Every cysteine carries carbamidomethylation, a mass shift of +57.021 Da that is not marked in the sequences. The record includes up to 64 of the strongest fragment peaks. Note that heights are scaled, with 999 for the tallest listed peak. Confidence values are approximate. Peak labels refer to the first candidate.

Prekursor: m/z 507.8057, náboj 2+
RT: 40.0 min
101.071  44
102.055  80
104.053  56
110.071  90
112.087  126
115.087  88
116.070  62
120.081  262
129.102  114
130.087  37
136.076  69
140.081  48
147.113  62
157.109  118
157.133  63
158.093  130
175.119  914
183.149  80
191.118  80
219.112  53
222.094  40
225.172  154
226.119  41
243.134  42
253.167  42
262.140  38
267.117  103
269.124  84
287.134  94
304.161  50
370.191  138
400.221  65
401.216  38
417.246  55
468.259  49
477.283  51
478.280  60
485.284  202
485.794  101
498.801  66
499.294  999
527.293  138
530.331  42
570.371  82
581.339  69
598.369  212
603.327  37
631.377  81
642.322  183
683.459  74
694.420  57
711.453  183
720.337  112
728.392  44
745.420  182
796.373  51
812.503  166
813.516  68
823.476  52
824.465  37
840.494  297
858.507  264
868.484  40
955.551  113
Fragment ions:
m/z 175.119: y1
m/z 304.161: y2
m/z 417.246: y3
m/z 530.331: y4
m/z 631.377: y5
m/z 745.420: y6
m/z 858.507: y7
m/z 485.284: b4
m/z 598.369: b5
m/z 711.453: b6
m/z 840.494: b7
m/z 157.109: y1-H2O
m/z 158.093: y1-NH3
m/z 287.134: y2-NH3
m/z 400.221: y3-NH3
m/z 728.392: y6-NH3
m/z 253.167: b2-NH3
m/z 468.259: b4-NH3
m/z 581.339: b5-NH3
m/z 694.420: b6-NH3
m/z 823.476: b7-NH3
m/z 570.371: a5
m/z 683.459: a6
m/z 812.503: a7
m/z 498.801: prec-H2O++
m/z 499.294: prec-NH3++
m/z 243.134: int. LE
m/z 102.055: immonium E
m/z 112.087: immonium R-NH3
Potential peptides:
- RLNTILER: confident, 99%
PTMs: none | Elemental formula: C43H79N15O13 | Calculated mass: 1013.5982 Da | Mass error: -1.3 ppm | Cleavages seen: 7 of 7 | Stretches of unproven order: none

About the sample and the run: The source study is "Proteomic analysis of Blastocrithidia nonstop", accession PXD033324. Proteomic analysis of the trypanosomatid Blastocrithidia nonstop (strain p57), which uses an unusual genetic code, was carried out to confirm that in-frame stop codons are translated. there are no comparison groups. The sample: organism: Blastocrithidia nonstop; strain: p57; material: cells; extract: tryptic peptides (FASP). enzyme=trypsin. The fragmentation method was HCD, and the measurements were made on LTQ Orbitrap Elite.